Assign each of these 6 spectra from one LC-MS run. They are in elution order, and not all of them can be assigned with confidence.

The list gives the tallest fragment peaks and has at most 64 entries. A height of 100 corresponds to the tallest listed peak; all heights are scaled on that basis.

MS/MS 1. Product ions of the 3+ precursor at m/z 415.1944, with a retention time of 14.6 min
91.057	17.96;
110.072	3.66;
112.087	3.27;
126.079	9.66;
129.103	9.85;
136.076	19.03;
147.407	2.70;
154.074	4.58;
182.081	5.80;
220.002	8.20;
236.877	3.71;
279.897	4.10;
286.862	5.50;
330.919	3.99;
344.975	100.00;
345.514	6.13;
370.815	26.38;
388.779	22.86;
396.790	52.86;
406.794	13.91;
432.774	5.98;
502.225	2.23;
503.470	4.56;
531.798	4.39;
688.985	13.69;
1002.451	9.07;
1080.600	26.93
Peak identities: nothing assigned
Candidate peptides: no peptide assigned

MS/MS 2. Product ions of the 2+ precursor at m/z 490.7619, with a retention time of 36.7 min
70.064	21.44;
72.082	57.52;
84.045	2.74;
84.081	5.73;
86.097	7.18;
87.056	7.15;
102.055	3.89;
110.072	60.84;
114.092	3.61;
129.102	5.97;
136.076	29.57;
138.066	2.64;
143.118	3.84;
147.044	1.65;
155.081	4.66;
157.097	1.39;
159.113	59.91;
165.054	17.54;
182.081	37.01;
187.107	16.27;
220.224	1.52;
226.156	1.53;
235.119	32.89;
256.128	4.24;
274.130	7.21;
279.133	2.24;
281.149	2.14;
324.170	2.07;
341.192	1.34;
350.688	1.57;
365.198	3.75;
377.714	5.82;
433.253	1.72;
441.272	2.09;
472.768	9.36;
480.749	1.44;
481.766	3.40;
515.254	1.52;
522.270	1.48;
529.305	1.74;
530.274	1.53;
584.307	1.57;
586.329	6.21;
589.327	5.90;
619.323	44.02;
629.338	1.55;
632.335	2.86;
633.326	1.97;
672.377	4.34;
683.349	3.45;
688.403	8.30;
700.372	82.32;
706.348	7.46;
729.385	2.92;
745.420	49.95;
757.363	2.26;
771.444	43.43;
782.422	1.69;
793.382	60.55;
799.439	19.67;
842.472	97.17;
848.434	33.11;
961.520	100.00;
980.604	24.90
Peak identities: 72.08 = imm(V), 87.06 = imm(N), 136.08 = imm(Y), 143.12 = a2, 182.08 = y1, 281.15 = y2, 350.69 = b7++, 529.31 = b5, 586.33 = b6, 672.38 = a7, 683.35 = b7-NH3, 700.37 = b7, 771.44 = a8, 782.42 = b8-NH3, 793.38 = y7-NH3, 799.44 = b8
Candidate peptides:
1. AVRTTGNVY	0.80
2. another sequence or form	0.20

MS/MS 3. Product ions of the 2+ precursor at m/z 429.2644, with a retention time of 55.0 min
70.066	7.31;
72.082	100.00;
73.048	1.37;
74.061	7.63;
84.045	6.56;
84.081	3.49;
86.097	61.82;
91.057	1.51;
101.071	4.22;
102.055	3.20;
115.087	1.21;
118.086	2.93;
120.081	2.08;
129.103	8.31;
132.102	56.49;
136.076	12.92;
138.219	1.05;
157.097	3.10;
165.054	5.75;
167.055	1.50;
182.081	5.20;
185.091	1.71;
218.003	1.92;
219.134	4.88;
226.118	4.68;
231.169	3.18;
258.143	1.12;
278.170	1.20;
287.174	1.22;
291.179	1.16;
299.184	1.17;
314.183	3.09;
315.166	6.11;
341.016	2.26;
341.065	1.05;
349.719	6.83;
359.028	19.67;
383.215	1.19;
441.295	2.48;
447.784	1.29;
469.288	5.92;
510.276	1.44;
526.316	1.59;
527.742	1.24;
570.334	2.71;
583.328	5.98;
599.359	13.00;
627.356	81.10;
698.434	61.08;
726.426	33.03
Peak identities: 72.08 = imm(V), 74.06 = imm(T), 86.10 = imm(L/I), 115.09 = a2, 129.10 = int GV-CO, 132.10 = y1, 157.10 = int GV, 231.17 = y2, 258.14 = int VTG, 299.18 = b3, 314.18 = b7++, 441.30 = a5, 469.29 = b5, 570.33 = b6, 599.36 = a7, 627.36 = b7, 698.43 = a8, 726.43 = b8
Candidate peptides:
1. AARAVTGVL	0.80
2. another sequence or form	0.20

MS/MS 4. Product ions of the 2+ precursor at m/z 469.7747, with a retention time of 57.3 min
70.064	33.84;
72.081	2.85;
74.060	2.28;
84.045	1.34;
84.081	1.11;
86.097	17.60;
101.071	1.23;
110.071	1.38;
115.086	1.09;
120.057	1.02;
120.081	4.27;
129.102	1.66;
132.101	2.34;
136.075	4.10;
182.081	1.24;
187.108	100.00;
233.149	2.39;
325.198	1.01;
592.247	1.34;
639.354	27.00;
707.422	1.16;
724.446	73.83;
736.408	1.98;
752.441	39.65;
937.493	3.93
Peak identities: nothing assigned
Candidate peptides: no reliable match

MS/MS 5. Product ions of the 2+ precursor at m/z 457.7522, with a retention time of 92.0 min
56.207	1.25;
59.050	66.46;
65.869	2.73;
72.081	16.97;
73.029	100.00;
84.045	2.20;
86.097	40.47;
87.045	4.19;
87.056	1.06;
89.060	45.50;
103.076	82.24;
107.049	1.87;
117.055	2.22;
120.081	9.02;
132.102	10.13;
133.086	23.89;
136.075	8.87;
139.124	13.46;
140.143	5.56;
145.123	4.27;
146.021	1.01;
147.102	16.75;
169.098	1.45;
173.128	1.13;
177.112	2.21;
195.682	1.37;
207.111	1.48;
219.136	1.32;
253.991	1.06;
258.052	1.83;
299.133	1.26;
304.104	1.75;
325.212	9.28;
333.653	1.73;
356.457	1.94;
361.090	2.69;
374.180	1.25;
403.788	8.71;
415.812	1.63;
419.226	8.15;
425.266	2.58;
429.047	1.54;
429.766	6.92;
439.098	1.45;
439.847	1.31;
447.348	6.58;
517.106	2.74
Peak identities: nothing assigned
Candidate peptides: no confident match

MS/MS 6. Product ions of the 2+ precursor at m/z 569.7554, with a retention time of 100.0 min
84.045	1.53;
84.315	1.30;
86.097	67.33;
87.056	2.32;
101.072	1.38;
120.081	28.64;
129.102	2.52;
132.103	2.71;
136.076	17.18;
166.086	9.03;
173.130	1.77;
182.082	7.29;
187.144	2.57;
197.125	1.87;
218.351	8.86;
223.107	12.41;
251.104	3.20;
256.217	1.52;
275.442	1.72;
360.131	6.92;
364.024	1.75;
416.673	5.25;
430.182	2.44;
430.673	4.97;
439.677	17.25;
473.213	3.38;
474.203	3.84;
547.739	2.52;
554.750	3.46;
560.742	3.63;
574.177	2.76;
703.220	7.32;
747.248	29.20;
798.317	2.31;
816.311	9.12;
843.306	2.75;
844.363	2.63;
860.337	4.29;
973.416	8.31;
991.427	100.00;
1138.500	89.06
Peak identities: nothing assigned
Candidate peptides: no reliable match

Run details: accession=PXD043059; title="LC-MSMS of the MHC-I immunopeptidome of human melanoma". The sample material stems from Homo sapiens. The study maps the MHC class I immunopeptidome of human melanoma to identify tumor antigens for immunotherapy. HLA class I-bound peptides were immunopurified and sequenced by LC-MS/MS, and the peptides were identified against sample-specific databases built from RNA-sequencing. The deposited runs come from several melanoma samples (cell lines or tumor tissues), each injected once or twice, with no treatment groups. Sample details: extract: MHC class I immunoprecipitated peptides. The experiment did not involve protease digestion of the sample. The spectra were recorded on orbitrap.